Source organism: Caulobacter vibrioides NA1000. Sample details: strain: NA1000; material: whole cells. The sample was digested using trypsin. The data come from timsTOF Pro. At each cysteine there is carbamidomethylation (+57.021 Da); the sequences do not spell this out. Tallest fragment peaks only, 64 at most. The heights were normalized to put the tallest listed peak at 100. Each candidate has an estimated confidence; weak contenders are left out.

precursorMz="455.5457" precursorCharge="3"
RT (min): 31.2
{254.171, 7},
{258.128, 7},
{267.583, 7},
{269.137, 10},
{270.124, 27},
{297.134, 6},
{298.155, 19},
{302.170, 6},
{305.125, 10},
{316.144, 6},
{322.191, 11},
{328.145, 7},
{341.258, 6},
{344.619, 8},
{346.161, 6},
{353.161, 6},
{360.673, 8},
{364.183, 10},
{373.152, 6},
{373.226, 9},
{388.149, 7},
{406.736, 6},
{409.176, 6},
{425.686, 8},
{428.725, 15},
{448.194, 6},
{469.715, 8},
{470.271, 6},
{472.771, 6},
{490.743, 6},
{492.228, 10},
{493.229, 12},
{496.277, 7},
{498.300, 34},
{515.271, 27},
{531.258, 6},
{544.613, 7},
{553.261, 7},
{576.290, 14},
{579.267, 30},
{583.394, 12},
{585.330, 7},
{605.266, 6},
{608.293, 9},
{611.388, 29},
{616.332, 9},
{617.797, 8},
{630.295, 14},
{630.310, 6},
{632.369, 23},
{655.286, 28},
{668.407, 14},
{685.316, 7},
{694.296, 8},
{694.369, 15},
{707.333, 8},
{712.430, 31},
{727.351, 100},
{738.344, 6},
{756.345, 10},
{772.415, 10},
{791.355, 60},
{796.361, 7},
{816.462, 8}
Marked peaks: y6-CH4SO 727.351, y6 791.355, y4 579.267, y4-CH4SO 515.271, y5-CH4SO 630.295, y2-NH3 305.125, y9-H2O++ 608.293, y5 694.296, y8++ 553.261
Possible peptides:
1. MQWKPDWAM(ox)R, good, 90%
Chemical formula: C61H89N17O15S2; Calculated monoisotopic mass: 1363.6165 Da; Matched intensity: 31%; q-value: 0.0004; Protein match: Lysine--tRNA ligase (lysS, B8GXH3); Observed mass: 1363.615 Da